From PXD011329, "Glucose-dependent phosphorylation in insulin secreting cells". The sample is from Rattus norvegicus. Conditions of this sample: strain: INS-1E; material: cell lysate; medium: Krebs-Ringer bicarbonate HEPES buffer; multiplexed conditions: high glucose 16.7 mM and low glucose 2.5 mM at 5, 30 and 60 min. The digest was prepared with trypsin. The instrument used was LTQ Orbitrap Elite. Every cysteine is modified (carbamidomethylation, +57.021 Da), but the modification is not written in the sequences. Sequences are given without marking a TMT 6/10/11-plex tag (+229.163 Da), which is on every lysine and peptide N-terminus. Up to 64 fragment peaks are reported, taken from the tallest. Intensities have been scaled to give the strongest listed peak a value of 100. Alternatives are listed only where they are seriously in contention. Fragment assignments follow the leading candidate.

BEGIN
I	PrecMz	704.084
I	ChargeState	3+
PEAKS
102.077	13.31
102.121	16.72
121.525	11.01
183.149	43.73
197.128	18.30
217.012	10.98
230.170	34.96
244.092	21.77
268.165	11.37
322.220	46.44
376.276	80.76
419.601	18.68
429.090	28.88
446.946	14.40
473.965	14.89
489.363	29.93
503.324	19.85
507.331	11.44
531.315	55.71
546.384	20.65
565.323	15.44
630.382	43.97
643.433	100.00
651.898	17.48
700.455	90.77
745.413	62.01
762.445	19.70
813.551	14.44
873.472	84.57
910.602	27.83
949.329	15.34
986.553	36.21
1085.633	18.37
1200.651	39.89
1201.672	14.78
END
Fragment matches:
376.28  y1
489.36  y2
546.38  y3
643.43  y4
322.22  y4++
700.46  y5
813.55  y6
910.60  y7
531.32  b3
630.38  b4
745.41  b5
873.47  b6
986.55  b7
1085.63  b8
1200.65  b9
503.32  a3
244.09  internal-DQ
268.17  internal-PLG
230.17  tag ion
First choice: MGLVDQLVDPLGPGIK, 0.99
Modifications: only the fixed ones; Formula: C90[13C]8H166N20[15N]2O26S; Calculated mass: 2109.2273 Da; Intensity explained: 75%; Cleavages seen: 13 of 15; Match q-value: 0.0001; Precursor neutral mass: 2109.230 Da